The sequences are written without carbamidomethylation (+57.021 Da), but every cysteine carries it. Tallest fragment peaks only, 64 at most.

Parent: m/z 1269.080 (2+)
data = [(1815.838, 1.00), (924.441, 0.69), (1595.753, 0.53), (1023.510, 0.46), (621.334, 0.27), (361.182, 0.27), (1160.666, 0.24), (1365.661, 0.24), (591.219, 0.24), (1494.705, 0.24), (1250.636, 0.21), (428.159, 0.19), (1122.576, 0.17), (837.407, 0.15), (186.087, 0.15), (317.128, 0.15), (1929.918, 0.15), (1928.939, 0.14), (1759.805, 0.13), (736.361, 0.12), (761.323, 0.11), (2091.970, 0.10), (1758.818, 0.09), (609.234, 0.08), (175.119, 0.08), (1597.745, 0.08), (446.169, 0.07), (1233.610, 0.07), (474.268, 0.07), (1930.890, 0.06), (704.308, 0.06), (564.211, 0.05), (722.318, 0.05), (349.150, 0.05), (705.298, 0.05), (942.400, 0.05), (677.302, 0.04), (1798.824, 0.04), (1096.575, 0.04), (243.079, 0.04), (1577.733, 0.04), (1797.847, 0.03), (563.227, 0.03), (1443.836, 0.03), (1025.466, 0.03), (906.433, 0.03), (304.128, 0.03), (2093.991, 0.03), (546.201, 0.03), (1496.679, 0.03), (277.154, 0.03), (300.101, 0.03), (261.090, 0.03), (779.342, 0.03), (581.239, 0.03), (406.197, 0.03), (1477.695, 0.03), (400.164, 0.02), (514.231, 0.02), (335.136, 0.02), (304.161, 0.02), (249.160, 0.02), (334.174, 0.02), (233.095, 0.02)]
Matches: {"EMGQYLGYTEDQVVSTDFIGER": 0.99}
Modified residues: none
Theoretical neutral mass: 2536.1428 Da
Intensity explained: 82%
Cleavages seen: 19 of 21
Source protein: Glyceraldehyde-3-phosphate dehydrogenase (NEMVEDRAFT_v1g243086, A7S5Y2)
Protein positions: 268-289
Taxon: Nematostella vectensis
Neutral mass: 2536.145 Da
Order taken from the database: E1-M2, G3-Q4
Fragment assignments:
175.12  y1 +R
304.16  y2 +E
361.18  y3 +G
474.27  y4 +I
621.33  y5 +F
736.36  y6 +D
837.41  y7 +T
924.44  y8 +S
1023.51  y9 +V
1122.58  y10 +V
1250.64  y11 +Q
1365.66  y12 +D
1494.71  y13 +E
1595.75  y14 +T
1758.82  y15 +Y
1815.84  y16 +G
2091.97  y18 +YL
261.09  b2 +EM
446.17  b4 +GQ
609.23  b5 +Y
722.32  b6 +L
779.34  b7 +G
942.40  b8 +Y
906.43  y8-H2O
1233.61  y11-NH3
1577.73  y14-H2O
1798.82  y16-NH3
243.08  b2-H2O
300.10  b3-H2O
428.16  b4-H2O
591.22  b5-H2O
704.31  b6-H2O
761.32  b7-H2O
233.10  a2
581.24  a5
186.09  int(GQ)
249.16  int(YL-CO)
277.15  int(YL)
317.13  int(MGQ)
334.17  int(YLG)
349.15  int(GQY)

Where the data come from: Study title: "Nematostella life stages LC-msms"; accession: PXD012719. Species of origin: Nematostella vectensis. Protease for the digest: trypsin. The data come from Q Exactive. Peaks come from MaxQuant's processed lists, in which most multiply charged fragments are given as 1+.